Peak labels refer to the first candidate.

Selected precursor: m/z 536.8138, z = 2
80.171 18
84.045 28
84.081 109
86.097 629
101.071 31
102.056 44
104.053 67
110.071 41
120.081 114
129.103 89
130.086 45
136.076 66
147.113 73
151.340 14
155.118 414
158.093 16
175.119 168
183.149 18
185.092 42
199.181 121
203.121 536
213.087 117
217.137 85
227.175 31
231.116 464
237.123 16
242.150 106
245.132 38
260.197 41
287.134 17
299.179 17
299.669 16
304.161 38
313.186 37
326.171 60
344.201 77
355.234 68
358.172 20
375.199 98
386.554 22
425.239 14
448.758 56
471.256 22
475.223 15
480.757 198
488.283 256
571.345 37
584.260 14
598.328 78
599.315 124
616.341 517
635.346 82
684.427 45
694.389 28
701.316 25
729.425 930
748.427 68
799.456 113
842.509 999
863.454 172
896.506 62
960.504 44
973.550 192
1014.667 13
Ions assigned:
y1 +R	175.12
y2 +E	304.16
y3 +A	375.20
y4 +L	488.28
y5 +Q	616.34
y6 +I	729.43
y7 +I	842.51
y8 +M	973.55
b2 +VM	231.12
b3 +I	344.20
y1-NH3	158.09
y2-NH3	287.13
y3-NH3	358.17
y4-NH3	471.26
y5-H2O	598.33
y5-NH3	599.32
y5-H2O 2+	299.67
a2	203.12
int II-CO	199.18
int MI-CO	217.14
int II	227.18
int IQ	242.15
int MI	245.13
int QLA	313.19
int IIQ	355.23
E-H2O immonium	84.05
L/I immonium	86.10
Q immonium	101.07
E immonium	102.06
M immonium	104.05
Suggested sequence: VMIIQLAER
Chance of being right: 99%
Also possible: none in contention
Chemical formula: C47H85N13O13S
Monoisotopic mass: 1071.6111 Da
Share of listed intensity explained: 72%
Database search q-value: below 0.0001
Observed mass: 1071.613 Da
Further peaks fit a co-eluting peptide: IPDIVM[+15.9949]ELK/2 at m/z 537.30, with y1 147.11, y2 260.20, b3 326.17, y5 635.35, y6 748.43, y7 863.45, y8 960.50

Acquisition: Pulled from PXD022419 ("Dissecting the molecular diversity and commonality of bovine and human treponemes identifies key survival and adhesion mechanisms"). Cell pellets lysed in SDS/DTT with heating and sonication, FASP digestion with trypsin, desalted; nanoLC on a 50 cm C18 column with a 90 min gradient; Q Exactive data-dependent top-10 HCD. Sample details: organism: Treponema phagedenis; material: cell pellet. Proteolytic enzyme: trypsin. The instrument was Q Exactive.